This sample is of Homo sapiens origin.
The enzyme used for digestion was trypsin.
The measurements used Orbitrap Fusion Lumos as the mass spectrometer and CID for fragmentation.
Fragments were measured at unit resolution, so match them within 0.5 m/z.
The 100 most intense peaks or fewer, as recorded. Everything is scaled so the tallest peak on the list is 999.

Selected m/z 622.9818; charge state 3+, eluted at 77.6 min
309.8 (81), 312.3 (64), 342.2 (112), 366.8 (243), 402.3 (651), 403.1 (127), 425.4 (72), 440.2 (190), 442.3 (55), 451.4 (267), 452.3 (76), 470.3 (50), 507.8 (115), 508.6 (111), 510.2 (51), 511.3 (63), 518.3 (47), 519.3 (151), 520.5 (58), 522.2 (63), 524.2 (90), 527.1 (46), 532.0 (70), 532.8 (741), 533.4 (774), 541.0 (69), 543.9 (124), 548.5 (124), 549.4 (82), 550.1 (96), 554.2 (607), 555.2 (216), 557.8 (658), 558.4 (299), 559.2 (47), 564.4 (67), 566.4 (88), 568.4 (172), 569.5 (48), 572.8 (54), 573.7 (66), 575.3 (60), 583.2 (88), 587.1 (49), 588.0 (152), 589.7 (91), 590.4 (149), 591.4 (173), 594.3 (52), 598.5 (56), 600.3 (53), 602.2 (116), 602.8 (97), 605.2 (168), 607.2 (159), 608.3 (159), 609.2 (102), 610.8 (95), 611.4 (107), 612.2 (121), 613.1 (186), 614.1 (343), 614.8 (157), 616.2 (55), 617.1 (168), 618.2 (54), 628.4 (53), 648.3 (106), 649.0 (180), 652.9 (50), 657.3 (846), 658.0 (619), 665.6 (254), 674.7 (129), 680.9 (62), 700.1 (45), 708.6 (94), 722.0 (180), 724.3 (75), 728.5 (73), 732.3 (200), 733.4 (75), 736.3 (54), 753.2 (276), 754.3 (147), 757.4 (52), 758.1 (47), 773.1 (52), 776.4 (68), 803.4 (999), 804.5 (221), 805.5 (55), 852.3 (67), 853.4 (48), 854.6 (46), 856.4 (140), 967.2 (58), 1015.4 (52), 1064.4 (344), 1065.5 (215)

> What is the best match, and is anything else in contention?
(tmtpro)-VDVNAPDVQAPDWH [99%]

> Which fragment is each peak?
342.2,y2
402.3,b5^2
519.3,b2
532.8,y9^2
554.2,y4
555.2,y4 isotope
557.8,b8^2
568.4,y10^2
590.4,a3
600.3,b3-H2O
607.2,y5-H2O
657.3,b10^2
732.3,y13^2 or b4
753.2,y6
754.3,y6 isotope
803.4,b5
804.5,b5 isotope
852.3,y7
856.4,b13^2
1064.4,y9
1065.5,y9 isotope